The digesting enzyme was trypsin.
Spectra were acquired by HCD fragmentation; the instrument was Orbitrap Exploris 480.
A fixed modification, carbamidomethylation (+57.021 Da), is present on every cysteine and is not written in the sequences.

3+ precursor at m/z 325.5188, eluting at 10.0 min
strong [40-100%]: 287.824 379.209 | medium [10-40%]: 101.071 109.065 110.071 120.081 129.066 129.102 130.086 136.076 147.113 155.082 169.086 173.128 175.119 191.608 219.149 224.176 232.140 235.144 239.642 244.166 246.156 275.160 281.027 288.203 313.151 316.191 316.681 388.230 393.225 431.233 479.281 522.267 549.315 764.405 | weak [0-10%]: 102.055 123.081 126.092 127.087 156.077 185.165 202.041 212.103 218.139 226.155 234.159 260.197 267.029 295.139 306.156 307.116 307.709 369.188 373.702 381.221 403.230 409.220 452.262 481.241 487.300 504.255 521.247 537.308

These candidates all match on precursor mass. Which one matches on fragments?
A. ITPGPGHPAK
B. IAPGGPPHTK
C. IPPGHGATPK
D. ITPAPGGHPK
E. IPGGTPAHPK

(E)

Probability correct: 0.99
Ions assigned: 147.113 -> y1, 244.166 -> y2, 381.221 -> y3, 452.262 -> y4, 549.315 -> y5, 275.160 -> y5++, 764.405 -> y8, 431.233 -> y9++, 287.824 -> y9+++, 129.102 -> y1-H2O, 130.086 -> y1-NH3, 226.155 -> y2-H2O, 316.681 -> y6-H2O++, 373.702 -> y8-H2O++, 212.103 -> int. PGG, 306.156 -> int. PAH, 313.151 -> int. PGGT, 481.241 -> int. PGGTPA, 110.071 -> imm. H